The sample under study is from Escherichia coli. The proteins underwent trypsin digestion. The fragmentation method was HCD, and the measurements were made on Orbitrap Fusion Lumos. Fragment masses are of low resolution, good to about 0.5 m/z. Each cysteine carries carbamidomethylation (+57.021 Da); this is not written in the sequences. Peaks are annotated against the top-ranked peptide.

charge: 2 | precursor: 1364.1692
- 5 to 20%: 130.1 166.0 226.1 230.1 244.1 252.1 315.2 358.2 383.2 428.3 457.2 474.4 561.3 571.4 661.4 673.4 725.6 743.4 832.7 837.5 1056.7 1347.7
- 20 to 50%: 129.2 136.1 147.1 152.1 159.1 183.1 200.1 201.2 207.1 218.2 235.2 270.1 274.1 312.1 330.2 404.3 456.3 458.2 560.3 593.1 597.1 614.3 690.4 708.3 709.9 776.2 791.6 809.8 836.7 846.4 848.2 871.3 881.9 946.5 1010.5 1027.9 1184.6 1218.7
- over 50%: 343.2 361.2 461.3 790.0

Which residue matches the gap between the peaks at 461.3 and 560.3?
A residue mass of 99.1, that of valine (V), matches the observed gap of 99.0.

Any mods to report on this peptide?
The answer is no.

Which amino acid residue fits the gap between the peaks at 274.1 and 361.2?
Observed difference: 87.1. Matching residue: serine (S). Residue mass: 87.0.

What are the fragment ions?
y1 +K at 147.1 | y2 +A at 218.2 | y3 +W at 404.3 | y4 +G at 461.3 | y5 +V at 560.3 | y6 +I at 673.4 | y17²⁺ at 1010.5 | b2 +IC at 274.1 | b3 +S at 361.2 | b4 +I at 474.4 | b5 +P at 571.4 | b6 +H at 708.3 | b11²⁺ at 661.4 | b13²⁺ +EQ at 790.0 | b15²⁺ +LA at 881.9 | b16²⁺ +E at 946.5 | y1-H2O at 129.2 | y2-H2O at 200.1 | y2-NH3 at 201.2 | b3-H2O at 343.2 | b4-H2O at 456.3 | b6-H2O at 690.4 | Y immonium at 136.1 | W immonium at 159.1 | y5 M+1 at 561.3

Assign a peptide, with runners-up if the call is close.
ICSIPHPSYHEEQLAEYIVGWAK [0.99]

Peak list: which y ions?
y1, y2, y3, y4, y5, y6 and y17.

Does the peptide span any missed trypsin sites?
No.

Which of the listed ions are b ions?
b2, b3, b4, b5, b6, b11, b13, b15 and b16.

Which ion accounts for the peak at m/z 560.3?
You are looking at y5 at m/z 560.3, which corresponds to the last 5 residues (VGWAK), charge 1+.